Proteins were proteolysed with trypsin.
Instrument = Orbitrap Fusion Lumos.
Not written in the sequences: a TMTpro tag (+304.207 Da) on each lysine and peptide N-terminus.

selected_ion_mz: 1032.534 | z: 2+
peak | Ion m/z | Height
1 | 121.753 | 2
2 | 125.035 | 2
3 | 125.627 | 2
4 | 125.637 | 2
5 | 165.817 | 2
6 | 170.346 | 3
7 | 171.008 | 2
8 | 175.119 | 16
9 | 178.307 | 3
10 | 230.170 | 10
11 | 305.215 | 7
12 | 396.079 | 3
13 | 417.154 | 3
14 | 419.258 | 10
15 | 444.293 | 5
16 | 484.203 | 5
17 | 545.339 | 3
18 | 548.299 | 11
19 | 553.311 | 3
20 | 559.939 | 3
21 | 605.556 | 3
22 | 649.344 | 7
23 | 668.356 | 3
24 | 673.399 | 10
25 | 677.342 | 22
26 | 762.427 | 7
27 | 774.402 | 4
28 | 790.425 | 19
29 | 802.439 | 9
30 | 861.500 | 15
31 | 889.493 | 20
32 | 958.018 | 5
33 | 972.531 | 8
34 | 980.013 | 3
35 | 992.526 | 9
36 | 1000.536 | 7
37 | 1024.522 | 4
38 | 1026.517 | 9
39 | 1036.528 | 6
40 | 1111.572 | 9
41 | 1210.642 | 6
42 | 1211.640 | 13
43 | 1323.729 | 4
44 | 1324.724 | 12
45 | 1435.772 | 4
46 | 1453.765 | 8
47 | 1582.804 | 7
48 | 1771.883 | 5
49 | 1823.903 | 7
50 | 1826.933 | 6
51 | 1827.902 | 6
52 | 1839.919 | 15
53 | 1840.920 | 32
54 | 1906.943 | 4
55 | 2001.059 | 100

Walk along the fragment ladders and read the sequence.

Charge 2+ and m/z 1032.534 put the neutral mass of the precursor at 2063.053 Da.

y ions: C-terminus first, starting mass water plus a proton (19.018):
y1 175.119: +156.101 = R
y? 444.293: +269.174 = possibly L/I + R (order not shown)
y? 545.339: +101.046 = T
y? 673.399: +128.060 = Q
y? 802.439: +129.040 = E
Taking the last y ion from MH+ leaves 1261.62 = a stretch of undetermined residues

b ladder from the N-terminus, baseline proton = 1.007:
b1 419.258: +418.251 = N with the terminal +304.21
b2 548.299: +129.041 = E
b3 677.342: +129.043 = E
b4 790.425: +113.083 = L/I
b5 889.493: +99.068 = V
b6 1036.528: +147.035 = M(+15.99)

From b 1036.528, y 802.439 and the neutral mass: 226.10 = possibly E + P (order not shown)

Combined: NEELVM(+15.99){226.10}EQT{269.174}R. These steps give only the mass of each gap. Mass does not tell L from I, so L stands for either.

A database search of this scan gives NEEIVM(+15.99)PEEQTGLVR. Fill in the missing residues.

Gap 226.10 -> PE (226.095)
Gap 269.174 -> GLV (269.174)
Its calculated mass is 2063.053 Da, and the precursor gives 2063.053.

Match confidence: 0.99
Fragment matches:
677.342: b3
889.493: b5
790.425: b4
175.119: y1
861.500: a5
548.299: b2
673.399: y6
419.258: b1
1111.572: y10-CH4SO
802.439: y7
972.531: b6-CH4SO
305.215: intact tag
1000.536: parent-CH4SO++
762.427: a4
649.344: a3
1210.642: y11-CH4SO
1036.528: b6
444.293: y4
484.203: int PEEQ
1323.729: y12-CH4SO
545.339: y5